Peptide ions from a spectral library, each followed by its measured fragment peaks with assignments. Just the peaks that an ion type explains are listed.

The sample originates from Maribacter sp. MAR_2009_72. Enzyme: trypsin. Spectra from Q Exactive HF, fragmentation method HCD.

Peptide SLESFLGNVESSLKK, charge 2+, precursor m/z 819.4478
120.0810,299 [Imm-F]
129.1024,340 [y1-H2O]
147.1131,163 [y1]
173.1286,779 [a2]
201.1235,644 [b2]
330.1671,238 [b3]
417.2024,174 [b4]
562.3593,153 [y5]
691.4039,160 [y6]
904.5149,151 [y8]
961.5322,999 [y9]
1074.6168,542 [y10]
1221.6854,230 [y11]
1308.7181,332 [y12]
Estimated confidence: very likely